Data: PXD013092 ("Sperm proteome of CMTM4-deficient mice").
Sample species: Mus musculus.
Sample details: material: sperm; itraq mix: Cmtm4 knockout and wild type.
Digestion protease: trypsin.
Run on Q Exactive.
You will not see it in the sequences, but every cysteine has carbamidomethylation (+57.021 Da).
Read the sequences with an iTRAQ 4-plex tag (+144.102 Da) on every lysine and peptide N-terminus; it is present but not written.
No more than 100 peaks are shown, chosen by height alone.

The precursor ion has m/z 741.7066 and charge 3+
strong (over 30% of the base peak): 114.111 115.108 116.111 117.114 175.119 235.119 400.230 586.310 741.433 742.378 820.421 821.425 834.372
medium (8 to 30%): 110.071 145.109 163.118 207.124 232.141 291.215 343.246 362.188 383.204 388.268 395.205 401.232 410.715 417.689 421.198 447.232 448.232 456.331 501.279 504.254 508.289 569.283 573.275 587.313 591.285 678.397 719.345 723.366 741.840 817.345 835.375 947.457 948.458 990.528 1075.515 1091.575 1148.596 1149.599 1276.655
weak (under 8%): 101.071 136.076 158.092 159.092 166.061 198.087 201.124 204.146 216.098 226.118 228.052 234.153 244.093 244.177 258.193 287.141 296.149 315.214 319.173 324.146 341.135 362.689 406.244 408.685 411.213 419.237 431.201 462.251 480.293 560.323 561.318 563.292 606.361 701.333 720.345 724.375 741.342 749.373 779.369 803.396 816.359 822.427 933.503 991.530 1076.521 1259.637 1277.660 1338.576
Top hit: SSQGSQDLQGTGLPHWPQR
Confidence in the match: firm
Modified residues: only the fixed ones | Molecular formula: C92[13C]3H147N30[15N]O31 | Bond coverage: 17 of 18 | Organism: Mus musculus | Neutral mass: 2222.098 Da | Order not shown by the fragments: P17-Q18
Peaks accounted for:
m/z 834.372: b7
m/z 820.421: y6
m/z 400.230: y3
m/z 117.114: reporter
m/z 235.119: int(PH)
m/z 586.310: y4
m/z 116.111: reporter
m/z 115.108: reporter
m/z 114.111: reporter
m/z 175.119: y1
m/z 821.425: y6 isotope
m/z 1148.596: y10
m/z 835.375: b7 isotope
m/z 947.457: b8
m/z 447.232: b3
m/z 990.528: y8
m/z 145.109: tag ion
m/z 504.254: b4
m/z 591.285: b5
m/z 573.275: b5-H2O
m/z 1149.599: y10 isotope
m/z 207.124: int(PH-CO)
m/z 383.204: y3-NH3
m/z 719.345: b6
m/z 410.715: y6++
m/z 587.313: y4 isotope
m/z 723.366: y5
m/z 232.141: b1
m/z 362.188: y5++
m/z 817.345: b7-NH3
m/z 401.232: y3 isotope
m/z 110.071: imm(H)
m/z 1091.575: y9
m/z 421.198: int(PHW)
m/z 948.458: b8 isotope
m/z 569.283: y4-NH3
m/z 448.232: b3 isotope
m/z 1276.655: y11
m/z 1075.515: b9
m/z 101.071: imm(Q)
m/z 991.530: y8 isotope
m/z 244.093: int(QD)
m/z 296.149: int(HW-CO)
m/z 198.087: int(SQ-H2O)
m/z 1259.637: y11-NH3
m/z 816.359: b7-H2O
m/z 803.396: y6-NH3
m/z 563.292: a5
m/z 724.375: y5 isotope
m/z 158.092: y1-NH3
m/z 701.333: b6-H2O
m/z 319.173: b2
m/z 1277.660: y11 isotope
m/z 324.146: int(HW)
m/z 159.092: imm(W)
m/z 362.689: y5++ isotope
m/z 226.118: int(PQ)
m/z 933.503: y7
m/z 204.146: a1
m/z 419.237: a3
m/z 822.427: y6 2nd isotope
m/z 1076.521: b9 isotope
m/z 216.098: int(SQ)
m/z 720.345: b6 isotope
m/z 411.213: y6++ isotope